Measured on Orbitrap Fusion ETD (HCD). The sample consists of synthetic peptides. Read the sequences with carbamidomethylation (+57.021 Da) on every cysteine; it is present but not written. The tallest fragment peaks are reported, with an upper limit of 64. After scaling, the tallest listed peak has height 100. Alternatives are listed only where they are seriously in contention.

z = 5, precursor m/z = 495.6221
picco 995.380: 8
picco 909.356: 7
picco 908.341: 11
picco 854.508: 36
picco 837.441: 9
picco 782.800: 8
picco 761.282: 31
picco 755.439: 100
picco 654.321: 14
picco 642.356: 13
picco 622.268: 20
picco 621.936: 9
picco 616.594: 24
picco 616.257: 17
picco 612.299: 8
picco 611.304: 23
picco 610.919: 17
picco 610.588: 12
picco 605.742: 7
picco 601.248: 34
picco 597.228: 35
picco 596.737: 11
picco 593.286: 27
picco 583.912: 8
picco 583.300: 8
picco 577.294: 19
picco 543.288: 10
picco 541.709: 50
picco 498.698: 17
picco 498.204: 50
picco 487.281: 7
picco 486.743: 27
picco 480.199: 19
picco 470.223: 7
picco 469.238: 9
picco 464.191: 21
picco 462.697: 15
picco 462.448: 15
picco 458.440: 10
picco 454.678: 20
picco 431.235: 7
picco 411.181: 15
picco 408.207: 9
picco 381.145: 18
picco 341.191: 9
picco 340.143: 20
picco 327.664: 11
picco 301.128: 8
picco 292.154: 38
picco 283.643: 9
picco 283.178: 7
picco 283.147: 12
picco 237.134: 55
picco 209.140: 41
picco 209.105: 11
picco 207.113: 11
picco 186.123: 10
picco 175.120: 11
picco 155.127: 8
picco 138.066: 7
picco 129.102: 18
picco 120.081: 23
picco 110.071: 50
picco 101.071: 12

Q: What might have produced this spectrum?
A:
1. AMHASLPGKADGQQSSFCHCER | 99%

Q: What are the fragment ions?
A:
Imm-Q	101.071
Imm-H	110.071
Imm-F	120.081
y1	175.120
int GK	186.123
int HA	209.105
int PGK	283.178
y4++	301.128
b3	340.143
y5++	381.145
b4	411.181
y6++	454.678
y3	464.191
int PGKAD	469.238
a5	470.223
b5-H2O	480.199
b5	498.204
y8++	541.709
a6	583.300
b6-H2O	593.286
y9-H2O++	596.737
y9-NH3++	597.228
y4	601.248
y9++	605.742
b6	611.304
b6 isotope	612.299
y16+++	621.936
y5	761.282
y13-NH3++	782.800
y6	908.341
y6 isotope	909.356
y7	995.380

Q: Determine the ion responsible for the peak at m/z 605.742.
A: The peak at m/z 605.742 is the ion y9++, which here means the last 9 residues (QSSFCHCER), charge 2+.

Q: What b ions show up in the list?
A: b3, b4, b5 and b6.

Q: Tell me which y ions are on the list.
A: y1, y3, y4, y5, y6, y7, y8, y9 and y16.

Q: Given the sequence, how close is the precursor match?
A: A theoretical m/z of 495.6210 puts the error at +2.3 ppm.